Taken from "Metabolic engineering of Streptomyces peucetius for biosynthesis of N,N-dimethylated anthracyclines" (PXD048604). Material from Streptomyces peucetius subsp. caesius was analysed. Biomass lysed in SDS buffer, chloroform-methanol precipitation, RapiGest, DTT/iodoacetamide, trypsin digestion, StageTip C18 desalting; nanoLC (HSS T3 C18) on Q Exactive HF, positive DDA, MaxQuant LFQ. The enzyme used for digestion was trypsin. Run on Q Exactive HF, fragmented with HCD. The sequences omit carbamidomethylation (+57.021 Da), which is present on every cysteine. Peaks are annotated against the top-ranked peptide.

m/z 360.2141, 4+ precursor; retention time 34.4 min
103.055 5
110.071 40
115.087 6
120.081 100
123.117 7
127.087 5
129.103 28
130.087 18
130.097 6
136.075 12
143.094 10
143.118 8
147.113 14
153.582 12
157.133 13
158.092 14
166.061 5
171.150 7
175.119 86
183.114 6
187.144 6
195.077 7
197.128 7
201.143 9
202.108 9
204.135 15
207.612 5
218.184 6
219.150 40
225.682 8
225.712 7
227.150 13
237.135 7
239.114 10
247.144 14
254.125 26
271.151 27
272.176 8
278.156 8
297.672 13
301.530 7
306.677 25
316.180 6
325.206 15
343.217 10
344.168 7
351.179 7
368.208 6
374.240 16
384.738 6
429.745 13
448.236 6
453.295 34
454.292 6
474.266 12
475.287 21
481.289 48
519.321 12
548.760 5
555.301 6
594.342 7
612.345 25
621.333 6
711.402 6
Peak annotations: 147.113 is y1 +K, 204.135 is y2 +G, 374.240 is y4 +GI, 475.287 is y5 +T, 612.345 is y6 +H, 306.677 is y6²⁺, 429.745 is y8²⁺ +FV, 271.151 is b2 +NR, 368.208 is b3 +P, 481.289 is b4 +L, 129.103 is y1-H2O, 130.087 is y1-NH3, 594.342 is y6-H2O, 297.672 is y6-H2O²⁺, 254.125 is b2-NH3, 351.179 is b3-NH3, 453.295 is a4, 219.150 is int VF-CO, 237.135 is int VH, 239.114 is int HT, 247.144 is int VF, 110.071 is Imm-H, 120.081 is Imm-F
ID: NRPLVFVHTGIGK (99%)
Modified residues: none
Molecular formula: C66H108N20O16
Theoretical neutral mass: 1436.8252 Da
Precursor error: +1.4 ppm
Explained intensity: 58%
Backbone bonds with an ion: 9 of 12
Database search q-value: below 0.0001
Measured neutral mass: 1436.827 Da
Order not fixed by the main ion series: N1-R2, F6-V7, G10-I11